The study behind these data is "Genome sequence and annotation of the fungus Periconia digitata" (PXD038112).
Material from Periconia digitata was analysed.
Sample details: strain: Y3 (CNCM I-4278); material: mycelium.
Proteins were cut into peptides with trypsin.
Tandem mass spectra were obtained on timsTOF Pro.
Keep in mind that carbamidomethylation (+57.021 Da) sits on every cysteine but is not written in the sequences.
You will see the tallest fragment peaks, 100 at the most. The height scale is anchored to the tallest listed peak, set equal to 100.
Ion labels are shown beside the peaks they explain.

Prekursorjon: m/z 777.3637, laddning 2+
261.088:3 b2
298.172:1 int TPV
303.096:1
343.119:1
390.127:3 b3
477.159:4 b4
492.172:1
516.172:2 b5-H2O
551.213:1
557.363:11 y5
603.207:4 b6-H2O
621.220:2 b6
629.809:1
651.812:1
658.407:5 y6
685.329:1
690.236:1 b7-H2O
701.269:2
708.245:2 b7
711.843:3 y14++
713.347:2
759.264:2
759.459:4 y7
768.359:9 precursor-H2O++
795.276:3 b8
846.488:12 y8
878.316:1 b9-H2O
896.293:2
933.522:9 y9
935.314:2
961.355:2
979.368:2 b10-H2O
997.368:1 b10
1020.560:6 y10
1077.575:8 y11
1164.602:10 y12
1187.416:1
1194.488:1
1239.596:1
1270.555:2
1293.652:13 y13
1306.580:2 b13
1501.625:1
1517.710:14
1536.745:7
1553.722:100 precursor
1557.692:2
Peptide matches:
- MEESGSSSTTPVITK (0.99)
Elemental formula: C63H108N16O27S
Calculated mass: 1552.7291 Da
Matched intensity: 82%
Cleavages seen: 11 of 14
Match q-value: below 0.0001
Species: Periconia digitata
Neutral mass: 1552.713 Da
Stretches of unproven order: P11-I13, T14-K15